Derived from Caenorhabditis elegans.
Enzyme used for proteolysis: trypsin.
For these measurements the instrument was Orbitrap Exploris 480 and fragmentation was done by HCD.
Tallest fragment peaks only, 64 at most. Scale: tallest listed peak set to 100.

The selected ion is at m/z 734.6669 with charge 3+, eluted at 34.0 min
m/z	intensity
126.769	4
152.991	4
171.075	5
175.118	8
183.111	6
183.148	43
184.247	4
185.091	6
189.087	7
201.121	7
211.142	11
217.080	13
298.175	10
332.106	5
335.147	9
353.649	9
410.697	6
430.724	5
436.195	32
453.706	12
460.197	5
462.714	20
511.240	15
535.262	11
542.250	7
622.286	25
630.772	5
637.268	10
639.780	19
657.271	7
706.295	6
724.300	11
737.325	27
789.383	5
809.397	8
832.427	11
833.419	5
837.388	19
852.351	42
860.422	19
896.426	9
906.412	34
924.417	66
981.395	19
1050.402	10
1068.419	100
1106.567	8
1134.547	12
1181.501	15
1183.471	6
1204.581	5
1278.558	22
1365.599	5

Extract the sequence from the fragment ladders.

The neutral mass of the precursor (m/z 734.6669, 3+) is 2200.979 Da.

y series (read from the C-terminus; start 19.018, water plus a proton):
y1 175.118: +156.100 = R
y2 335.147: +160.029 = C(+57.02)
y3 436.195: +101.048 = T
y4 535.262: +99.067 = V
y5 622.286: +87.024 = S
y6 737.325: +115.039 = D
y7 852.351: +115.026 = D
y8 981.395: +129.044 = E
y9 1068.419: +87.024 = S
y10 1181.501: +113.082 = L/I
y11 1278.558: +97.057 = P
y12 1365.599: +87.041 = S
Gap from the last y ion to MH+: 836.39 = a gap that this step does not resolve

Start at 1.007 (a proton) and follow the b series from the N-terminus:
b(n) 637.268: +636.261 = a gap that this step does not resolve
b(n) 724.300: +87.032 = S
b(n) 837.388: +113.088 = L/I
b(n) 924.417: +87.029 = S
b(n) 1134.547: +210.130 = perhaps L/I + P (order unknown)

From these steps alone: (636.261 Da)SLSPLSEDDSVTC[Carbamidomethyl]R. I and L are not distinguished.

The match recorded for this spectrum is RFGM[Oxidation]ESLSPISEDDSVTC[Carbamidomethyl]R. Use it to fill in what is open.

636.261 Da is RFGM[Oxidation]E, whose residues add up to 636.269.
Peptide mass: 2200.973 Da (calculated).

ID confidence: 99%
Peak assignments: 175.118 -> y1, 335.147 -> y2, 436.195 -> y3, 535.262 -> y4, 622.286 -> y5, 737.325 -> y6, 852.351 -> y7, 981.395 -> y8, 1068.419 -> y9, 1181.501 -> y10, 1278.558 -> y11, 639.780 -> y11^2, 1365.599 -> y12, 637.268 -> b5, 724.300 -> b6, 837.388 -> b7, 924.417 -> b8, 462.714 -> b8^2, 511.240 -> b9^2, 1134.547 -> b10, 1050.402 -> y9-H2O, 630.772 -> y11-H2O^2, 706.295 -> b6-H2O, 353.649 -> b6-H2O^2, 860.422 -> b8-CH4SO, 906.412 -> b8-H2O, 453.706 -> b8-H2O^2, 809.397 -> a7, 896.426 -> a8, 1106.567 -> a10, 183.111 -> internal SL-H2O, 183.148 -> internal PI-CO, 185.091 -> internal SP, 189.087 -> internal ES-CO, 201.121 -> internal SL, 211.142 -> internal PI, 217.080 -> internal ES, 298.175 -> internal LSP, 332.106 -> internal SED, 657.271 -> internal PISEDD